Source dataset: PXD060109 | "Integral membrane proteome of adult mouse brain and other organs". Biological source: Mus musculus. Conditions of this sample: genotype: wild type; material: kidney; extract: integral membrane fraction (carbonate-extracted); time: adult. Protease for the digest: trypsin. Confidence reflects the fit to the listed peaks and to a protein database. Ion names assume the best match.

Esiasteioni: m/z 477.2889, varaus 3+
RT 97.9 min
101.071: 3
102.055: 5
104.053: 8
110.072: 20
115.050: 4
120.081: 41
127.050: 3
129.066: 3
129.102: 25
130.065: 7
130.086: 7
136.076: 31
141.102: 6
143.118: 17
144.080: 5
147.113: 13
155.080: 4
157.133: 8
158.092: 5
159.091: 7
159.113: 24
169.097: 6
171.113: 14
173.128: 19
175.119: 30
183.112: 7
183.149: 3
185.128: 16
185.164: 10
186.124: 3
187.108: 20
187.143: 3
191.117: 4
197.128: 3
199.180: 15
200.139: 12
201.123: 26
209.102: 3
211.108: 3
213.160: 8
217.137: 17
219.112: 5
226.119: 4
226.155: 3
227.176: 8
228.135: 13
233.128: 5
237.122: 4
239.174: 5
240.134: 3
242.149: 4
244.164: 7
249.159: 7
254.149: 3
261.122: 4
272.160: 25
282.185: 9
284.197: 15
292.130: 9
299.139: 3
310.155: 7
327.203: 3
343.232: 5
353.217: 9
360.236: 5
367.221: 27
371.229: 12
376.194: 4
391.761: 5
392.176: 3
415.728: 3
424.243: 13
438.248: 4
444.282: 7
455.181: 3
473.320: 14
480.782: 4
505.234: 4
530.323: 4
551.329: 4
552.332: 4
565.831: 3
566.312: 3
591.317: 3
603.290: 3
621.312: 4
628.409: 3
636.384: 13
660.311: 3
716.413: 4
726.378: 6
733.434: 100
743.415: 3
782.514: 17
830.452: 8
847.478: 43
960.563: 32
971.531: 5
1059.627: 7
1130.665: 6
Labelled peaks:
ion	m/z
y5	733.434
y6	847.478
y7	960.563
imm. Y	136.076
y1	175.119
y5²⁺	367.221
int. SL	201.123
int. SLA	272.160
a2	159.113
b2	187.108
int. SL-CO	173.128
int. AV-CO	143.118
int. LA	185.128
int. LAV	284.197
int. AV	171.113
y3	473.320
y6²⁺	424.243
y4	636.384
int. LN	228.135
int. LN-CO	200.139
b4	371.229
int. VL-CO	185.164
b4-H2O	353.217
y6-NH3	830.452
int. VL	213.160
int. LA-CO	157.133
int. SL-H2O	183.112
y8	1059.627
b2-H2O	169.097
y9	1130.665
y2	360.236
a4	343.232
y1-NH3	158.092
int. PY-CO	233.128
y5-NH3	716.413
y7²⁺	480.782
int. PY	261.122
y8²⁺	530.323
int. VLN	327.203
y6-NH3²⁺	415.728
int. SLA-H2O	254.149
ID: VSLAVLNPYIK[+57.0215]R (90%)
Modifications: carbamidomethylation on K11
Chemical formula: C66H112N18O17
Precursor error: -0.3 ppm
Explained intensity: 62%
Bond coverage: 10 of 11
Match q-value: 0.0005
From protein: ATP synthase peripheral stalk subunit OSCP, mitochondrial (Atp5po, Q9DB20)
Protein positions: 74-85